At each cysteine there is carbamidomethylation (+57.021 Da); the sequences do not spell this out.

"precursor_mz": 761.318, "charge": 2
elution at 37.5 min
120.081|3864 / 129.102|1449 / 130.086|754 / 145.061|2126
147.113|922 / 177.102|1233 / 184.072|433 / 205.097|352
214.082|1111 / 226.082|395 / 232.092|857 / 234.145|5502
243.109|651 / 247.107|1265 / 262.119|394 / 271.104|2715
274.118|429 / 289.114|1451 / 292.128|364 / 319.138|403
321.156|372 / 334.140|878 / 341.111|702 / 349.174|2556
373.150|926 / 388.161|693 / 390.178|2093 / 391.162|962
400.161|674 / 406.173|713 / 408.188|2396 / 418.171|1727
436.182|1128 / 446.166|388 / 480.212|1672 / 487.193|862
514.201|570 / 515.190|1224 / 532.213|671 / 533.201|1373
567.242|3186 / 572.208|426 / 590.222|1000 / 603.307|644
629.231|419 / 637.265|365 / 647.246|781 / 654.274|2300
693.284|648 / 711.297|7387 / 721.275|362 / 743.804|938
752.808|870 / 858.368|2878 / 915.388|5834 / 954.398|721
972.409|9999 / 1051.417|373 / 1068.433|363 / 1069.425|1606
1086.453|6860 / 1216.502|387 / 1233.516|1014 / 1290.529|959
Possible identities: {"SGSGFNGGFGSSMDSK": 0.99}
Molecular formula: C62H92N18O25S; Intensity explained: 84%; Backbone bonds with an ion: 14 of 15; Source protein: TAR DNA-binding protein 43 (TARDBP, Q13148); Order not fixed by the main ion series: S1-G2
What each peak is: y10 972.409; y7 711.297; y11 1086.453; y9 915.388; y2 234.145; imm F 120.081; y5 567.242; y8 858.368; b4-H2O 271.104; y3 349.174; a5 408.188; y6 654.274; b2 145.061; b5-H2O 418.171; y4 480.212; y11-NH3 1069.425; b4 289.114; y1-H2O 129.102; b6-NH3 533.201; GF-CO internal 177.102; b5 436.182; b3-H2O 214.082; y12 1233.516; b7-NH3 590.222; y13 1290.529; y1 147.113; precursor-NH3 2+ 752.808; b3 232.092; b8-NH3 647.246; y1-NH3 130.086; y10-H2O 954.398; SGFN internal 406.173; b6-H2O 532.213; y7-H2O 693.284; SGF-H2O internal 274.118; GFN internal 319.138; FN internal 262.119; y12-NH3 1216.502; y13-NH3 2+ 637.265; SGF internal 292.128; y11-H2O 1068.433; GF internal 205.097

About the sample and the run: Taxon: Homo sapiens. Fragmentation was carried out by HCD.